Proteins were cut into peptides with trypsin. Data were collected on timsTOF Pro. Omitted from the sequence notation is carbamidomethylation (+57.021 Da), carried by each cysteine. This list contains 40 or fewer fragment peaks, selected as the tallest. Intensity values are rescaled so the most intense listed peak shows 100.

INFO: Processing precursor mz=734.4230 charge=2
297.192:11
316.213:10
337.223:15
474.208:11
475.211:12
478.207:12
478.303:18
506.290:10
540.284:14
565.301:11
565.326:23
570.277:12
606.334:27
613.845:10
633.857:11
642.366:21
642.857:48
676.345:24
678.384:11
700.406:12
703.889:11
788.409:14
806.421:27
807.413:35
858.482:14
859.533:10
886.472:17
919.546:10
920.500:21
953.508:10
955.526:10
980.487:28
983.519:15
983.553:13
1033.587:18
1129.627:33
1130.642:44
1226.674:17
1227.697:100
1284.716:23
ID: AIGPPLLEAGPHAPK - 0.90
PTMs: none | Molecular formula: C68H110N18O18 | Mass error: +4.7 ppm | Intensity explained: 24% | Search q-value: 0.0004 | Precursor neutral mass: 1466.831 Da | Stretches of unproven order: A1-I2, P5-L7, E8-A9, G10-K15
Annotation: y3-H2O = 297.19; y11++ = 565.33; y6 = 606.33; y12++ = 613.85; y13-NH3++ = 633.86; y13++ = 642.37; y8-H2O = 788.41; y8 = 806.42; y11 = 1129.63; y12 = 1226.67